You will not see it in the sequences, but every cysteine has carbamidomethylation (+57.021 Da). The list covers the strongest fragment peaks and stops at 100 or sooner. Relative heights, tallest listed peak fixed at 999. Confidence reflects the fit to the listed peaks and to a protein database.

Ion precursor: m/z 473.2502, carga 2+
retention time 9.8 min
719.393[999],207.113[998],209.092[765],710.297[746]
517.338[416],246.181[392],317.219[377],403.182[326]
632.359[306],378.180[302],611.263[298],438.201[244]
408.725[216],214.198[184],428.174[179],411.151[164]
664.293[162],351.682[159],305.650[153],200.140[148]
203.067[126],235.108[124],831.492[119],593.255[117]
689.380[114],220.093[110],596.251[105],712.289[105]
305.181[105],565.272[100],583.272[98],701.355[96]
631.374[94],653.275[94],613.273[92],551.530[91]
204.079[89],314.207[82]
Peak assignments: 246.181 = y2, 317.219 = y3, 517.338 = y4, 632.359 = y5, 719.393 = y6, 408.725 = y7^2, 351.682 = y6-NH3^2, 209.092 = b2-H2O, 411.151 = b4-H2O, 611.263 = b5-H2O, 203.067 = internal SD, 403.182 = internal SDK(+72.02)
Best match: EPSDK(+72.02)AVK, highly likely
Modified residues: lactylation on K5 | Calculated monoisotopic mass: 944.4815 Da | Intensity explained: 48% | Bonds covered: 6 of 7 | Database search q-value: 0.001 | Taxon: Homo sapiens | Observed mass: 944.486 Da | Stretches of unproven order: V7-K8

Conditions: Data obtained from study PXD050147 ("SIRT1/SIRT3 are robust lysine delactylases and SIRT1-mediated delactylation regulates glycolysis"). The sample was sourced from Homo sapiens. Sample details: strain: HepG2; material: cells; health: hepatoblastoma; genotype: SIRT1 knockout; extract: lysine lactylation peptide enrichment (pan anti-Kla). Protease for the digest: trypsin. The measurements used Q Exactive HF as the mass spectrometer and HCD for fragmentation.